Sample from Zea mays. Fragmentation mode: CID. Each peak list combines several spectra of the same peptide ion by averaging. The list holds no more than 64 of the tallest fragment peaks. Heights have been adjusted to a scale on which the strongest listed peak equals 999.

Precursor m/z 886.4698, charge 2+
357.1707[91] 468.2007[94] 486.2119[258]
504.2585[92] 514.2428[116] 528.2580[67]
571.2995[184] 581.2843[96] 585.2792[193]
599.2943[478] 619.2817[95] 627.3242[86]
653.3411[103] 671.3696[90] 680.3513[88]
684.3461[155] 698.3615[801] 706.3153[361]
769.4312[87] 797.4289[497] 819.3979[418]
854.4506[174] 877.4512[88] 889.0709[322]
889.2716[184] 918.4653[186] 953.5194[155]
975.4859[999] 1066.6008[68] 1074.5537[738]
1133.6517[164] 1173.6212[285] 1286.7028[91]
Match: ALGDELVVGVISDDEIK [99%]
Molecular formula: C77H130N18O29; Calculated monoisotopic mass: 1770.9251 Da; Explained intensity: 81%; Bond coverage: 10 of 16
Fragment matches: b4 (357.17), b5-H2O (468.20), b5 (486.21), y4 (504.26), a6 (571.30), b6-H2O (581.28), b6 (599.29), y5 (619.28), b7-H2O (680.35), b7 (698.36), y6 (706.32), a8 (769.43), b8 (797.43), y7 (819.40), b9 (854.45), p-H2O^2 (877.45), y8 (918.47), b10 (953.52), y9 (975.49), b11 (1066.60), y10 (1074.55), y11 (1173.62), y12 (1286.70)